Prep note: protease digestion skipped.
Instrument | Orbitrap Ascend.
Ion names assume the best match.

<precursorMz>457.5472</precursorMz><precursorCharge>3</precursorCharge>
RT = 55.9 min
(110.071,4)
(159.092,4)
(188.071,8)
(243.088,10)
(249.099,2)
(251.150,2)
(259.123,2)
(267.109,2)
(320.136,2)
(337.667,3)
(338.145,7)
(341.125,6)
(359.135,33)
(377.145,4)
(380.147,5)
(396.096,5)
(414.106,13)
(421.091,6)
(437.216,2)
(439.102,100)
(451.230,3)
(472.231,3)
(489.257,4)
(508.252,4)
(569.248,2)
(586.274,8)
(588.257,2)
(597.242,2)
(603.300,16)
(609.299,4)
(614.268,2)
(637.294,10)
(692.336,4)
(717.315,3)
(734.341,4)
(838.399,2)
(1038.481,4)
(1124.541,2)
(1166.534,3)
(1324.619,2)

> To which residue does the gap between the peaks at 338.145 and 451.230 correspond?
Taking the difference yields 113.085, in agreement with leucine or isoleucine (L/I), residue mass 113.084.

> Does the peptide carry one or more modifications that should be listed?
None.

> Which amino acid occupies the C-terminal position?
Tryptophan, W.

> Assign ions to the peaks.
y3 (489.257) | y4 (603.300) | y5 (734.341) | b3 (338.145) | b4 (451.230) | b5 (508.252) | b6 (637.294) | b9 (1038.481) | b10 (1166.534) | y3-NH3 (472.231) | y4-NH3 (586.274) | y5-NH3 (717.315) | b3-H2O (320.136) | a6 (609.299) | internal EHLG (437.216) | immonium H (110.071) | immonium W (159.092)

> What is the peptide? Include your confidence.
AEHLGEMNRQW
ID confidence: secure, 99%

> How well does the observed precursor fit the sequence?
A theoretical m/z of 457.5472 puts the error at 0.0 ppm.

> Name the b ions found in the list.
b3, b4, b5, b6, b9 and b10.

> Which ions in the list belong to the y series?
y3, y4 and y5.